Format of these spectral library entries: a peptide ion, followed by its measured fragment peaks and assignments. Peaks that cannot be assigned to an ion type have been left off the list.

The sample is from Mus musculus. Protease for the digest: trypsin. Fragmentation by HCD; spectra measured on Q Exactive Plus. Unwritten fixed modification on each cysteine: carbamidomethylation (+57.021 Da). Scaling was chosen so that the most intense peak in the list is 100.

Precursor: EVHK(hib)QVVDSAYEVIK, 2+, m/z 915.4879
110.072 (69) (imm H),
129.103 (25) (y1-H2O),
130.087 (21) (y1-NH3),
136.076 (66) (imm Y),
147.113 (50) (y1),
201.124 (14) (a2),
260.198 (49) (y2),
293.115 (30) (int. YE),
343.200 (13) (int. K(hib)Q),
348.168 (40) (b3-H2O),
352.199 (30) (int. HK(hib)),
359.266 (20) (y3),
366.178 (100) (b3),
392.184 (10) (int. YEV),
442.268 (9) (int. K(hib)QV),
480.260 (8) (int. HK(hib)Q),
488.309 (13) (y4),
511.270 (9) (b8 2+),
545.782 (17) (b9-H2O 2+),
552.320 (15) (a4),
562.304 (16) (b4-H2O),
579.324 (18) (int. VHK(hib)Q),
580.312 (37) (b4),
581.305 (12) (b10-H2O 2+),
651.375 (15) (y5),
690.359 (16) (b5-H2O),
708.373 (40) (b5),
789.427 (15) (b6-H2O),
801.439 (19) (y13 2+),
807.440 (38) (b6),
809.450 (19) (y7),
906.505 (25) (b7),
906.971 (9) (p-NH3 2+),
924.473 (20) (y8),
1021.537 (18) (b8),
1023.546 (26) (y9),
1090.560 (14) (b9-H2O),
1108.562 (10) (b9),
1122.608 (21) (y10),
1161.600 (34) (b10-H2O),
1179.601 (21) (b10),
1233.649 (14) (y11-NH3),
1250.669 (22) (y11),
1342.671 (19) (b11),
1464.802 (16) (y12),
1471.710 (17) (b12)
P(correct): 90%

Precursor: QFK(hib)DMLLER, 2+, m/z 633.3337
101.071 (8) (a1),
120.081 (23) (imm F),
158.093 (5) (y1-NH3),
175.119 (47) (y1),
227.175 (4) (int. LL),
243.133 (5) (int. LE),
245.132 (3) (int. ML),
247.075 (7) (int. DM),
248.139 (23) (a2),
258.124 (15) (b2-H2O),
276.134 (5) (b2),
287.136 (7) (y2-NH3),
304.162 (15) (y2),
330.167 (8) (int. K(hib)D),
360.159 (6) (b5-NH3 2+),
400.221 (7) (y3-NH3),
417.247 (28) (y3),
461.209 (6) (int. K(hib)DM),
472.257 (7) (b3-H2O),
473.241 (12) (b3-NH3),
490.267 (3) (b3),
530.331 (26) (y4),
587.288 (11) (b4-H2O),
588.269 (17) (b4-NH3),
624.328 (49) (p-H2O 2+),
661.372 (60) (y5),
718.329 (7) (b5-H2O),
759.378 (5) (y6-NH3),
776.399 (100) (y6),
831.414 (7) (b6-H2O),
944.492 (4) (b7-H2O),
972.514 (7) (y7-H2O),
990.533 (51) (y7),
1137.604 (11) (y8)
P(correct): 90%